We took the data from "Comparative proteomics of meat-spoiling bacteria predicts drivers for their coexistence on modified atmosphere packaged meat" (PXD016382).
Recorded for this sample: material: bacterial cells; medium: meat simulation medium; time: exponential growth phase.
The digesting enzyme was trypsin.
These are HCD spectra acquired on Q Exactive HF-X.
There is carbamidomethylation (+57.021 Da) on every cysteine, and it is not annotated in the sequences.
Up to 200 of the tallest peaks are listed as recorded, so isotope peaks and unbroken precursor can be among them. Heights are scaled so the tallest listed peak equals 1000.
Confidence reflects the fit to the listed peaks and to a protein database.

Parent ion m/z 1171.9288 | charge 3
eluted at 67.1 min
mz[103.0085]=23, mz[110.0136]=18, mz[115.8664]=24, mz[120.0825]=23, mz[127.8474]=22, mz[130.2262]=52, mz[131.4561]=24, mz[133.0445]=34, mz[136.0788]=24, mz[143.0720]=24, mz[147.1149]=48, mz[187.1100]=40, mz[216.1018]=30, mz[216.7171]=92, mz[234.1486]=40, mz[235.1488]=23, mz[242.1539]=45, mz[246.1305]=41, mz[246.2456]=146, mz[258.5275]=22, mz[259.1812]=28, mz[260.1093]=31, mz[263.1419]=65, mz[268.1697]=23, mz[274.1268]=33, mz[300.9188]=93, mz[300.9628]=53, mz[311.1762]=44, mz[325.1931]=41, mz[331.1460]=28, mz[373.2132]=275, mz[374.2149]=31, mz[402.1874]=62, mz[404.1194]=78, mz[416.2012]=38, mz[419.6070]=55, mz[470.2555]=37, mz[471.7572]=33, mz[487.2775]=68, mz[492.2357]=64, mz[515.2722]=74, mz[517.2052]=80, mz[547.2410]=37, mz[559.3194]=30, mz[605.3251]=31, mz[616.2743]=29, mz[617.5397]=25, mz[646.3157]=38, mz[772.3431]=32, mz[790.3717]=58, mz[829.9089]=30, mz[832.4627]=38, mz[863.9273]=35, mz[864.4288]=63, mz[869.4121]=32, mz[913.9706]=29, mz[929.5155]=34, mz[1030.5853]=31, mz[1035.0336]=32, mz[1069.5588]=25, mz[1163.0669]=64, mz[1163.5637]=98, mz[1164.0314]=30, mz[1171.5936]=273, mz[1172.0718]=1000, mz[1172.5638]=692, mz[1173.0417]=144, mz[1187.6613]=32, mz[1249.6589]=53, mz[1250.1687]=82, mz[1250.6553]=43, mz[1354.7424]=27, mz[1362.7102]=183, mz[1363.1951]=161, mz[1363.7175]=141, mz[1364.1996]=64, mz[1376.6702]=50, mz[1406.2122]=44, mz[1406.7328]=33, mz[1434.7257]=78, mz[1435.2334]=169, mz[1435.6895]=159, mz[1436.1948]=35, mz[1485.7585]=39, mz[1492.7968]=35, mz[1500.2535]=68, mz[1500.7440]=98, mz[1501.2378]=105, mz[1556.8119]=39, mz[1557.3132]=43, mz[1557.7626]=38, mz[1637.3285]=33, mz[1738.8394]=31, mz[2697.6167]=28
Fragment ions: y1+ (147.1149), y3+ (373.2132), y3++ (187.1100), y5+ (559.3194), y9+ (929.5155), y22++ (1249.6589), y24++ (1362.7102), y25++ (1406.2122), y26++ (1434.7257), y27++ (1500.2535), y28++ (1556.8119), b3+ (242.1539), b4+ (402.1874), b5+ (515.2722), b6+ (646.3157), b8+ (790.3717), b19++ (1069.5588), b9-H2O+ (869.4121), a5+ (487.2775), internal AVC (331.1460), imm. F (120.0825), imm. C(cam) (133.0445), y3+ 13C (374.2149), y22++ 13C (1250.1687), y26++ 13C (1435.2334), y27++ 13C (1500.7440), y27++ 13C2 (1501.2378), y28++ 13C (1557.3132)
Sequence: AAVCLMGSPEPIQFSHWLLSSSWAEGLSVPEK - 90%
Formula: C159H241N39O47S2
Monoisotopic mass: 3512.7108 Da
Mass error: +15.3 ppm
Bond coverage: 12 of 31
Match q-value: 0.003
Species: Carnobacterium maltaromaticum
Measured neutral mass: 3512.765 Da